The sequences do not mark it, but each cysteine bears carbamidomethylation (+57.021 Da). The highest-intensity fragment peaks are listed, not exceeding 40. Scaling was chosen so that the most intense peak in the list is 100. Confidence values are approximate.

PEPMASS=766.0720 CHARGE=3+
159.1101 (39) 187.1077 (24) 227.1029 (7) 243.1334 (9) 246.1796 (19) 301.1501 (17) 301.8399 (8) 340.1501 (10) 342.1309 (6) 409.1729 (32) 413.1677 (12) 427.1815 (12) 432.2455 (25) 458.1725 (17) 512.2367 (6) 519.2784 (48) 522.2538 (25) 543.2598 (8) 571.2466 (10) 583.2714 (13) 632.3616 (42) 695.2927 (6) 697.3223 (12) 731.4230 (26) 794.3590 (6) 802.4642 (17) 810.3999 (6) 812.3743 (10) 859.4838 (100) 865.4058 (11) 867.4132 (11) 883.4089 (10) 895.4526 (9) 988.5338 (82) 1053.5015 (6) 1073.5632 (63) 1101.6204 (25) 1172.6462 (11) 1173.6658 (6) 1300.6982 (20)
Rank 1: SVNPDEAVAIGAAIQ[+0.9840]GAVLSGEVK
Confidence: 0.99
Next best: n/a
Molecular formula: C99H166N26O36
Precursor mass error: -0.7 ppm
Backbone bonds with an ion: 16 of 23
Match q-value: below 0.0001
Protein match: Iron-sulfur cluster biogenesis chaperone, mitochondrial (SMACR_03781, A0A8S8ZHR6)
Residues: 402-425
Organism: Sordaria macrospora
Stretches of unproven order: S1-V2, P4-V8, G21-E22, V23-K24
Peak assignments:
  859.4838 y(9)
  988.5338 y(10)
  519.2784 y(5)
  632.3616 y(6)
  159.1101 a(2)
  731.4230 y(7)
  1101.6204 y(11)
  432.2455 y(4)
  187.1077 b(2)
  1300.6982 y(14)
  246.1796 y(2)
  802.4642 y(8)
  301.1501 b(3)
  583.2714 int PDEAVA
  413.1677 int PDEA
  865.4058 b(9)-H2O
  1172.6462 y(12)
  883.4089 b(9)
  812.3743 b(8)
  243.1334 int IQ[+0.9840]
  512.2367 int PDEAV
  695.2927 b(7)-H2O
  1053.5015 b(11)
  794.3590 b(8)-H2O
  342.1309 int PDE

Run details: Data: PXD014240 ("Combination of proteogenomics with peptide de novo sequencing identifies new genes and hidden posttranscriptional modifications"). This one is from Sordaria macrospora. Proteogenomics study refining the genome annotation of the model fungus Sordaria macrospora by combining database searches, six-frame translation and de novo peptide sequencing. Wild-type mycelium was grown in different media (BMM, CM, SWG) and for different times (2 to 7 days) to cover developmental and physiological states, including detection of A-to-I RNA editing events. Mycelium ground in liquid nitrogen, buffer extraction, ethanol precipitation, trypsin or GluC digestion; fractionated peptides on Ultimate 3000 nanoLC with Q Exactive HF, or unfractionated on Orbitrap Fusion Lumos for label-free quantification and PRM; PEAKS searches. Conditions of this sample: strain: R19027 (wild type); genotype: wild type; genome: PRJNA391581; material: mycelium; time: 7 days; medium: BMM liquid medium; method: trypsin digestion, pH 8. The protease used was trypsin.